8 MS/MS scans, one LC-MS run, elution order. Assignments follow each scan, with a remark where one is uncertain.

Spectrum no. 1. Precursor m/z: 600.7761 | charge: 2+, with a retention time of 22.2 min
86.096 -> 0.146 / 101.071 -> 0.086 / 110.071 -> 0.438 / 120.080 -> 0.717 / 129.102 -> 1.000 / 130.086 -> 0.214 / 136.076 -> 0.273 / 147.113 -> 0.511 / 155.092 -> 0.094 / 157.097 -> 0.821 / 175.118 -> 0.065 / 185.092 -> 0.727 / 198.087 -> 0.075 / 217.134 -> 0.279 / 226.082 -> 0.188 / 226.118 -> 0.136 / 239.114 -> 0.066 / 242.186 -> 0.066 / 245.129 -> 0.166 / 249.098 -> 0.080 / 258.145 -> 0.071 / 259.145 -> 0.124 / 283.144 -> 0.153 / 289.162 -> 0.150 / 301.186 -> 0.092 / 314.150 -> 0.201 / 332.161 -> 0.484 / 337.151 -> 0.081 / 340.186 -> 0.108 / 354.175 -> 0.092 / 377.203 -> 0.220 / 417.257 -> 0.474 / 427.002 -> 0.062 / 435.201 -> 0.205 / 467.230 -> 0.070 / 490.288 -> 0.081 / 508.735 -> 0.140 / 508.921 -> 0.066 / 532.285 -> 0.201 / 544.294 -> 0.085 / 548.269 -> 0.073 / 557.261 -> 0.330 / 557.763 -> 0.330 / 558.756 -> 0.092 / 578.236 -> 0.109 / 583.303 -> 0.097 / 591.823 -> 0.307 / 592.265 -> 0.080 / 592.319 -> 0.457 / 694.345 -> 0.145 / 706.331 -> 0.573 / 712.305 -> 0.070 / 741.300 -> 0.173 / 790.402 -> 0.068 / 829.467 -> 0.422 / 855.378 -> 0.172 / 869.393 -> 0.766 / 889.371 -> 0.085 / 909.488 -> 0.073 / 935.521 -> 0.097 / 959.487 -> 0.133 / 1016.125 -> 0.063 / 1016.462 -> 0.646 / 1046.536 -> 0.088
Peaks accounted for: 147.11 y_1 | 417.26 y_3 | 532.29 y_4 | 706.33 y_5 | 869.39 y_6 | 435.20 y_6^2 | 1016.46 y_7 | 508.74 y_7^2 | 557.26 y_8^2 | 185.09 b_2 | 332.16 b_3 | 129.10 y_1-H2O | 130.09 y_1-NH3 | 314.15 b_3-H2O | 157.10 a_2 | 592.27 parent-NH3^2 | 217.13 internal PF-CO | 245.13 internal PF | 120.08 imm. F | 136.08 imm. Y | 557.76 y_8^2 isotope
Leading candidate: SPFYC[+71.0371]DNRK
ID confidence: 0.90
Modified residues: propionamide on C5
Calculated monoisotopic mass: 1199.5393 Da
Precursor error: -1.4 ppm
Species: Prevotella intermedia

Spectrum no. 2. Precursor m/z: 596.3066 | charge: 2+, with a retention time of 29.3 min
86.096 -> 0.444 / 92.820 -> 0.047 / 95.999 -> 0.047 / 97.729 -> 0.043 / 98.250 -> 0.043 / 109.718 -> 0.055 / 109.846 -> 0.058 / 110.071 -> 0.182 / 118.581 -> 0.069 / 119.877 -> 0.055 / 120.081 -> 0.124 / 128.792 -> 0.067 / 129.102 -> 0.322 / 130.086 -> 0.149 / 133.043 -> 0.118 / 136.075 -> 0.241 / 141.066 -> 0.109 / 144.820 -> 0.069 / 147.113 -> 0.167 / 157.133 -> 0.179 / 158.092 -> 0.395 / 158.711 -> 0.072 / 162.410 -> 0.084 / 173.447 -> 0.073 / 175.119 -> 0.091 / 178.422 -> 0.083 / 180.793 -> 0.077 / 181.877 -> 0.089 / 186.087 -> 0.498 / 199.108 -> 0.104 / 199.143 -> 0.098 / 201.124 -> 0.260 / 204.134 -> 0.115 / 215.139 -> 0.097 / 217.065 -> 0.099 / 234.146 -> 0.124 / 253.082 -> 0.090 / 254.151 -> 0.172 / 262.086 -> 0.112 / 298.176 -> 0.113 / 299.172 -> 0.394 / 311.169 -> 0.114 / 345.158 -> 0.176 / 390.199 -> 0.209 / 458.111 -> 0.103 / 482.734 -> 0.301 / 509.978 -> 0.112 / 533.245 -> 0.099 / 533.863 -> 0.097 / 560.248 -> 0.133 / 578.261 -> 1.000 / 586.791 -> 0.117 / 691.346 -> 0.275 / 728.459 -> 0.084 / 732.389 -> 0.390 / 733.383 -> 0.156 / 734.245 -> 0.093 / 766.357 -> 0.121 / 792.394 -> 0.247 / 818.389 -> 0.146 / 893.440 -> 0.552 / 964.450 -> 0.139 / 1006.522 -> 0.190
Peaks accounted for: 147.11 y_1 | 204.13 y_2 | 578.26 y_6 | 691.35 y_7 | 792.39 y_8 | 893.44 y_9 | 1006.52 y_10 | 186.09 b_2 | 299.17 b_3 | 129.10 y_1-H2O | 130.09 y_1-NH3 | 158.09 a_2 | 215.14 internal LT | 262.09 internal M[+15.9949]GG | 86.10 imm. L/I
Leading candidate: NALTTLP[+15.9949]M[+15.9949]GGGK
ID confidence: 0.70

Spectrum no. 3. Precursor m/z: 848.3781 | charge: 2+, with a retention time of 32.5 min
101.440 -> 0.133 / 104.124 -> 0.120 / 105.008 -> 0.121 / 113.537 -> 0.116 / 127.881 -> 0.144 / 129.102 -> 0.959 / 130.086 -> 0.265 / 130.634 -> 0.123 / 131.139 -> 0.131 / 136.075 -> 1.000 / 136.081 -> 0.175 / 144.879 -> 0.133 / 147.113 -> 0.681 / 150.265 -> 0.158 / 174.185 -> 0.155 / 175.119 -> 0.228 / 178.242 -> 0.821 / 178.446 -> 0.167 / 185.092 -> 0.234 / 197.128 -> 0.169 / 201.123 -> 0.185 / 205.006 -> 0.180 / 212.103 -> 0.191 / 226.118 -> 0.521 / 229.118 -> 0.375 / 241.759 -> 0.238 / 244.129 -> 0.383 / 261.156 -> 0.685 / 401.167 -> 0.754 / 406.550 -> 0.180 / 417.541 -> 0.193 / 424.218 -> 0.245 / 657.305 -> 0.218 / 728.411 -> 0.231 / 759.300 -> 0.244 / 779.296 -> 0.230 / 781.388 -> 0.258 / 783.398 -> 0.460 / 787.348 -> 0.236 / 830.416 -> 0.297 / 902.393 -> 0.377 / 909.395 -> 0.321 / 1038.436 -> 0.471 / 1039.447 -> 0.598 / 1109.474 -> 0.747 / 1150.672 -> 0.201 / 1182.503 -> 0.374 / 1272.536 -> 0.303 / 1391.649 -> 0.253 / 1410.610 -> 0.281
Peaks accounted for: 147.11 y_1 | 261.16 y_2 | 424.22 y_3 | 902.39 y_7 | 1039.45 y_8 | 1182.50 y_9 | 1410.61 y_11 | 401.17 b_4 | 657.31 b_6 | 909.40 b_8 | 1038.44 b_9 | 1109.47 b_10 | 1272.54 b_11 | 129.10 y_1-H2O | 130.09 y_1-NH3 | 244.13 y_2-NH3 | 201.12 internal DI-CO | 229.12 internal DI | 136.08 imm. Y
Leading candidate: GDIDIE[+14.0157]HDEAYYNK
ID confidence: 0.90
Modified residues: methylation on E6
Calculated monoisotopic mass: 1694.7424 Da
Precursor error: -0.4 ppm

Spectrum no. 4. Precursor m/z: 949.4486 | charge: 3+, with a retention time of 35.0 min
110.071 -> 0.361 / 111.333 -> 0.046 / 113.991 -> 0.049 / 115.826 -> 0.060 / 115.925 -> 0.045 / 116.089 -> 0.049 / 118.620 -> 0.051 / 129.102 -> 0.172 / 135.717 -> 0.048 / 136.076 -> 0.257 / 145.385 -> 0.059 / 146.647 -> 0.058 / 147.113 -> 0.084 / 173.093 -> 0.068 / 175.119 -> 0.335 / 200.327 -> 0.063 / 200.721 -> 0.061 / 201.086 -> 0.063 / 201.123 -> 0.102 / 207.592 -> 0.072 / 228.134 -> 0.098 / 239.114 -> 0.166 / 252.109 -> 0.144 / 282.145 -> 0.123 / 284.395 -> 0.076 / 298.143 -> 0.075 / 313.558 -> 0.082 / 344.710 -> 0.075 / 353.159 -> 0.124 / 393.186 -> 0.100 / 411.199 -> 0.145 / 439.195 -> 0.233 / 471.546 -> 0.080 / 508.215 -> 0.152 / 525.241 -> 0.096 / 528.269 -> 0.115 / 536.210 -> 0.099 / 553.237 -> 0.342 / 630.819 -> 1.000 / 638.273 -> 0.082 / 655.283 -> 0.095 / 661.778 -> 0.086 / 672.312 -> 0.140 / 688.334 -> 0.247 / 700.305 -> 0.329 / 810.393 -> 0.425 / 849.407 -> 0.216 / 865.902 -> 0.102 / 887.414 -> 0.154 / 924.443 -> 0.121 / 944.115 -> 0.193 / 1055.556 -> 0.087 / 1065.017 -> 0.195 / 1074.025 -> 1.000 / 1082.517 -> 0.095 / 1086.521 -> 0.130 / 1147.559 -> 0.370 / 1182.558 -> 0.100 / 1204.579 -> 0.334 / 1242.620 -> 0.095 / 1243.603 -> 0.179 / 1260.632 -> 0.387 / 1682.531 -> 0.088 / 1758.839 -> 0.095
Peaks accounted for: 175.12 y_1 | 1260.63 y_13 | 630.82 y_13^2 | 688.33 y_14^2 | 810.39 y_16^2 | 924.44 y_18^2 | 1074.03 y_21^2 | 1147.56 y_22^2 | 1204.58 y_23^2 | 201.09 b_2 | 439.20 b_4 | 553.24 b_5 | 700.31 b_6 | 1242.62 y_13-H2O | 1243.60 y_13-NH3 | 865.90 y_17-H2O^2 | 1065.02 y_21-H2O^2 | 536.21 b_5-NH3 | 173.09 a_2 | 411.20 a_4 | 525.24 a_5 | 672.31 a_6 | 201.12 internal TV | 239.11 internal TH | 252.11 internal HN | 353.16 internal THN | 528.27 internal PTTVE | 110.07 imm. H
Leading candidate: AETHNFPTTVEPFN[+0.9840]GAATGTGGEIRDR
ID confidence: 0.90
Modified residues: deamidation on N14
Calculated monoisotopic mass: 2845.3267 Da
Precursor error: -1.0 ppm
Species: Prevotella intermedia

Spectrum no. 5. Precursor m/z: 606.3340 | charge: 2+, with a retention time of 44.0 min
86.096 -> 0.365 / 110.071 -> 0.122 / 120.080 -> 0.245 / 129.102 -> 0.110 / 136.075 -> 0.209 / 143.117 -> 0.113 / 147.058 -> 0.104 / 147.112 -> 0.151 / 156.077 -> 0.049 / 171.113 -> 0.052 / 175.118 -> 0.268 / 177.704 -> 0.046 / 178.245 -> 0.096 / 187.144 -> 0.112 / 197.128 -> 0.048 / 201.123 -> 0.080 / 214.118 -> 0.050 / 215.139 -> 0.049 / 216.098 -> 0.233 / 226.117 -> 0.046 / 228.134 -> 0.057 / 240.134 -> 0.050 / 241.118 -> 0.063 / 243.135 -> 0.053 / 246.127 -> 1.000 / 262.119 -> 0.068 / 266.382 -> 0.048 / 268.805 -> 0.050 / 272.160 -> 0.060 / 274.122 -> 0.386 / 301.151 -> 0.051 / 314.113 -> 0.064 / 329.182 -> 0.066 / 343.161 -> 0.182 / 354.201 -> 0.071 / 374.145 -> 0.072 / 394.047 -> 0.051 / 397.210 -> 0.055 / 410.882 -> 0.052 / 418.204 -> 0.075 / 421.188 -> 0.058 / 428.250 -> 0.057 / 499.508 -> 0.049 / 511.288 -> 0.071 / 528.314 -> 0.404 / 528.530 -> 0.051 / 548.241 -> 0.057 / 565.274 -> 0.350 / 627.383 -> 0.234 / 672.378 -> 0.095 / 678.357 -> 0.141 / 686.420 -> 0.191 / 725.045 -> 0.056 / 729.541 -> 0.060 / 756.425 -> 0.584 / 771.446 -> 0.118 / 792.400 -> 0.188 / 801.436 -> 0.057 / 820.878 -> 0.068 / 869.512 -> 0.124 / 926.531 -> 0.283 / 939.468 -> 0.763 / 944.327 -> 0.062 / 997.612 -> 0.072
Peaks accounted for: 175.12 y_1 | 528.31 y_4 | 627.38 y_5 | 756.43 y_6 | 869.51 y_7 | 926.53 y_8 | 343.16 b_4 | 301.15 y_2-NH3 | 511.29 y_4-NH3 | 354.20 internal PIE[+14.0157] | 86.10 imm. L/I
Leading candidate: GDLGIEVPIE[+14.0157]R
ID confidence: 0.90
Modified residues: methylation on E10
Calculated monoisotopic mass: 1210.6558 Da
Precursor error: -1.9 ppm

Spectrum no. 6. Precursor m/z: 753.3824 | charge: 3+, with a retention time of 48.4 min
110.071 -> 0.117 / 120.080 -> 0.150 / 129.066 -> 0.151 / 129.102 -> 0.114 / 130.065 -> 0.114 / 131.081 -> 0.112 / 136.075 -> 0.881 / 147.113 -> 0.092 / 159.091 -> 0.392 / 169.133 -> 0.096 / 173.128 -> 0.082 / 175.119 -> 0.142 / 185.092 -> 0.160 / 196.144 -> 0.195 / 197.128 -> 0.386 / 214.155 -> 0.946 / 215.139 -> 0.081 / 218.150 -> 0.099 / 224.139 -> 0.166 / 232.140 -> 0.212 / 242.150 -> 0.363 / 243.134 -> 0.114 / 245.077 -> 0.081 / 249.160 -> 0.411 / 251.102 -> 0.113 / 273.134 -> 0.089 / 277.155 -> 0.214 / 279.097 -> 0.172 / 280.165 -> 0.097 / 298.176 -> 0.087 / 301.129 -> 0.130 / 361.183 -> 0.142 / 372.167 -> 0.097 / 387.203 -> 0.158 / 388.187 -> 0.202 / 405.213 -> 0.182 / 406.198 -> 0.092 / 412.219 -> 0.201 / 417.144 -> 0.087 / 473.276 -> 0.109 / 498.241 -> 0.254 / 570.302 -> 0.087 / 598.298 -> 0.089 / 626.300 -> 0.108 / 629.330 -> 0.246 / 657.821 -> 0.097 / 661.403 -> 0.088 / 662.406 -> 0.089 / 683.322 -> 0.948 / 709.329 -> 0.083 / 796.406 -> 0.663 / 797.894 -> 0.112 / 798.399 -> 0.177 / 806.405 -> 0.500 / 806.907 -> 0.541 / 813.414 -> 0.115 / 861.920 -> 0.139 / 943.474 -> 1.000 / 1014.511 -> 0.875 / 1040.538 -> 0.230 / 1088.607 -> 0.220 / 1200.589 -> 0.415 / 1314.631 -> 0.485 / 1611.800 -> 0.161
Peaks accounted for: 175.12 y_1 | 232.14 y_2 | 361.18 y_3 | 498.24 y_4 | 626.30 y_5 | 683.32 y_6 | 796.41 y_7 | 943.47 y_8 | 1014.51 y_9 | 1200.59 y_10 | 1314.63 y_11 | 657.82 y_11^2 | 1611.80 y_14 | 806.41 y_14^2 | 242.15 b_2 | 405.21 b_3 | 797.89 y_14-NH3^2 | 861.92 y_15-H2O^2 | 224.14 b_2-H2O | 387.20 b_3-H2O | 388.19 b_3-NH3 | 629.33 b_5-H2O | 813.41 b_7-H2O | 1040.54 b_9-H2O | 214.16 a_2 | 185.09 internal PS | 215.14 internal IE-CO | 243.13 internal IE | 249.16 internal IY-CO | 273.13 internal NW-CO | 277.16 internal IY | 280.17 internal PSI-H2O | 298.18 internal PSI | 301.13 internal NW | 372.17 internal NWA | 406.20 internal YIE | 412.22 internal PSIN | 598.30 internal PSINW | 110.07 imm. H | 120.08 imm. F | 136.08 imm. Y | 159.09 imm. W | 798.40 y_14-NH3^2 isotope | 806.91 y_14^2 isotope
Leading candidate: QIYIEPSINWAFLGQHEGR
ID confidence: 0.99
Modified residues: none
Calculated monoisotopic mass: 2257.1280 Da
Precursor error: -1.2 ppm

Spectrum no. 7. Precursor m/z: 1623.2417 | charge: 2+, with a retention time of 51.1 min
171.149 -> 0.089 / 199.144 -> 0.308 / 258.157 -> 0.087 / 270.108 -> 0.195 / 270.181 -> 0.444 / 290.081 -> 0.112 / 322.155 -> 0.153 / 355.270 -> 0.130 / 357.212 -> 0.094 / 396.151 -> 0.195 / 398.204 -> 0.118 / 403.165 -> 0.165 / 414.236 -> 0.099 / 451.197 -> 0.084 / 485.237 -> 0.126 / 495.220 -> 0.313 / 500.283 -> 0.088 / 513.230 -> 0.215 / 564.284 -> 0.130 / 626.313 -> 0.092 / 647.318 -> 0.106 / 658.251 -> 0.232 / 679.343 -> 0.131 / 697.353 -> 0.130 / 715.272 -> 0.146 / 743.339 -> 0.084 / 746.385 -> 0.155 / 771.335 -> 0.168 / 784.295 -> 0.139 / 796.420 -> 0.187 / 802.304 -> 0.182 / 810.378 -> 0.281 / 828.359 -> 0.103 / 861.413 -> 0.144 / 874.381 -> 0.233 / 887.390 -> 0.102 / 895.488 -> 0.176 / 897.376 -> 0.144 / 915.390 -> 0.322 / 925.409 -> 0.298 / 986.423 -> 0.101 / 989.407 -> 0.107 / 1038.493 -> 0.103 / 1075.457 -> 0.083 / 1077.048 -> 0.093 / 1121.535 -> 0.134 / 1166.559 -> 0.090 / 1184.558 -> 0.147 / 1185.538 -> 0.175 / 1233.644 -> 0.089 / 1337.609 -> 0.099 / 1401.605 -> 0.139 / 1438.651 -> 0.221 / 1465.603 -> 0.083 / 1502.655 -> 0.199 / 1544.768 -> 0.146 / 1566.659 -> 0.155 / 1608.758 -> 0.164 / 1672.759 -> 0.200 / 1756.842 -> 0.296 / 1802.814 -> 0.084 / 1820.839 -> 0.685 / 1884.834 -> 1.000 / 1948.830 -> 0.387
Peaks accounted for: 322.16 y_2 | 451.20 y_3 | 564.28 y_4 | 1465.60 y_11 | 1566.66 y_12 | 1948.83 y_16 | 199.14 b_2 | 270.18 b_3 | 796.42 b_9 | 895.49 b_10 | 1184.56 b_12 | 258.16 y_2-CH4SO | 500.28 y_4-CH4SO | 1401.61 y_11-CH4SO | 1502.66 y_12-CH4SO | 1672.76 y_14-CH4SO | 1884.83 y_16-CH4SO | 1166.56 b_12-H2O | 171.15 a_2 | 270.11 internal GPD | 403.17 internal C[+57.0215]EI | 658.25 internal PDGVC[+57.0215]E
Leading candidate: VVAISGPDGVC[+57.0215]EIPDGITSEMIDYM[+31.9898]LEM[+15.9949]R
ID confidence: 0.25
Also possible: VVAISGPDGVC[+57.0215]EIPDGITSEM[+15.9949]IDYMLEM[+31.9898]R (prob. 0.05); VVAISGPDGVC[+57.0215]EIPDGITSEM[+15.9949]IDYM[+31.9898]LEMR (prob. 0.05)

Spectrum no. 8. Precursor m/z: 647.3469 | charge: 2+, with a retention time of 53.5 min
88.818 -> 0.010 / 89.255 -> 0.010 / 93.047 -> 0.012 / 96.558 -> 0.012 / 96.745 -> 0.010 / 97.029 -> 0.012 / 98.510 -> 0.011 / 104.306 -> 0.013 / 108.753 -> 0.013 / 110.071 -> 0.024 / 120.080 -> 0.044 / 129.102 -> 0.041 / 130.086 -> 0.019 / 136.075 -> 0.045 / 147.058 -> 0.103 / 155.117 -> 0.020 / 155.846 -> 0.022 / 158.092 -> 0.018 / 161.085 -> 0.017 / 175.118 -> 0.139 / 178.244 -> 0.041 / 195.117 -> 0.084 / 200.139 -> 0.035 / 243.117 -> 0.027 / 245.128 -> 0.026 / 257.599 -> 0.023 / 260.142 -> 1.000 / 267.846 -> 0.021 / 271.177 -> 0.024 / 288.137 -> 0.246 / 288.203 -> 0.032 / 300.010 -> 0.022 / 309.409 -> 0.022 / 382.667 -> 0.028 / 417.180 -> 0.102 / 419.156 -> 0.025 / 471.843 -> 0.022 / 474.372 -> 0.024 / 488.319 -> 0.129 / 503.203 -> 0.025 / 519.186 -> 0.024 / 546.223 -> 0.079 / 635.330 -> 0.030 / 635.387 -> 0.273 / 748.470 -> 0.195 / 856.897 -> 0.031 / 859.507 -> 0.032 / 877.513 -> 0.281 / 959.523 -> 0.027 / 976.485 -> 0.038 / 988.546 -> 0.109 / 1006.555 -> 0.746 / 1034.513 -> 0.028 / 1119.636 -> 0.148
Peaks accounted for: 175.12 y_1 | 288.20 y_2 | 488.32 y_4 | 635.39 y_5 | 748.47 y_6 | 877.51 y_7 | 1006.56 y_8 | 1119.64 y_9 | 288.14 b_2 | 417.18 b_3 | 546.22 b_4 | 158.09 y_1-NH3 | 271.18 y_2-NH3 | 859.51 y_7-H2O | 988.55 y_8-H2O | 147.06 a_1 | 260.14 a_2 | 120.08 imm. F
Leading candidate: [+43.0058]-MLEELFSLIR
ID confidence: 0.85
Modified residues: carbamylation on the N-terminus
Calculated monoisotopic mass: 1292.6799 Da
Precursor error: -0.5 ppm

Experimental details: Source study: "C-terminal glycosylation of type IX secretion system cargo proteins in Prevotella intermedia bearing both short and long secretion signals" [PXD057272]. Sample organism: Prevotella intermedia ATCC 25611 = DSM 20706. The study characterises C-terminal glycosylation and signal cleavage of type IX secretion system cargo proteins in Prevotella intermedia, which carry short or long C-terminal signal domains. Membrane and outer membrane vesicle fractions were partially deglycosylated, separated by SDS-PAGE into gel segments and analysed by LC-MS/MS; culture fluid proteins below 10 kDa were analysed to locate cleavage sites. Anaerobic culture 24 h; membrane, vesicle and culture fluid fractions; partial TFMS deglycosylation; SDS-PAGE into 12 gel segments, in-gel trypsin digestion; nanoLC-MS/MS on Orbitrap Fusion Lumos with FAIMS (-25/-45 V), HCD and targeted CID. Recorded for this sample: strain: ATCC 25611; medium: brain-heart infusion and tryptic soy broth with hemin, vitamin K and cysteine; time: 24 h growth. The digesting enzyme was trypsin. The instrument in this experiment was Orbitrap Fusion Lumos.